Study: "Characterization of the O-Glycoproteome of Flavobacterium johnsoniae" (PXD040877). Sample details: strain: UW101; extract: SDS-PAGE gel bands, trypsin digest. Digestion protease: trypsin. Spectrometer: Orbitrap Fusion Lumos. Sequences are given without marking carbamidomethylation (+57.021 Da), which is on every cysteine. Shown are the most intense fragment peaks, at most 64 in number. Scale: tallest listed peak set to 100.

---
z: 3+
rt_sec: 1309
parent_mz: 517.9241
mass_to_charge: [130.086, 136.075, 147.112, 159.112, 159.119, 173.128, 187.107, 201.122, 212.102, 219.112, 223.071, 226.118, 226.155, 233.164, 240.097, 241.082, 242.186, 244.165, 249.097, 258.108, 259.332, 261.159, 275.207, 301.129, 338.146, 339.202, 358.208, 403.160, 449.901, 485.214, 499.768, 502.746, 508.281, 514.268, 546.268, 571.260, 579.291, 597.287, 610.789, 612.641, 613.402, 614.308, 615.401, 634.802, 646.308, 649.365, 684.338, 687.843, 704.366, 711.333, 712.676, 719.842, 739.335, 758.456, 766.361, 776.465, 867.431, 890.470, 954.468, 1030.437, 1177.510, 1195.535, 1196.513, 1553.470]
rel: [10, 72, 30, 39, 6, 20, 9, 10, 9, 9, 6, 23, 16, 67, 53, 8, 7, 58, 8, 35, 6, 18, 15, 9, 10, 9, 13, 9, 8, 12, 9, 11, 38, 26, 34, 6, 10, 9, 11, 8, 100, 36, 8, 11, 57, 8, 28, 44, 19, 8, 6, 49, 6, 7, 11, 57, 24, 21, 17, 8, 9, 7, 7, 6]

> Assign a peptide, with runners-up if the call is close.
IFAEHGM[Oxidation]TYKNPK
Posterior probability: 99%

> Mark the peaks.
  147.112 y1
  244.165 y2
  358.208 y3
  649.365 y5
  954.468 y8
  546.268 y9++
  610.789 y10++
  646.308 y11++
  719.842 y12++
  261.159 b2
  130.086 y1-NH3
  226.155 y2-H2O
  890.470 y8-CH4SO
  514.268 y9-CH4SO++
  614.308 y11-CH4SO++
  687.843 y12-CH4SO++
  711.333 y12-NH3++
  233.164 a2
  338.146 int AEH
  485.214 int FAEH
  136.075 immonium Y

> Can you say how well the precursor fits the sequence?
The theoretical value, m/z 517.9257, yields a relative error of -3.0 ppm.

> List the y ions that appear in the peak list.
y1, y2, y3, y5, y8, y9, y10, y11 and y12.

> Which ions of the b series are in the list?
b2.

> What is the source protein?
Metalloprotease (Fjoh_4716, A5FAR0), residues 93 to 105.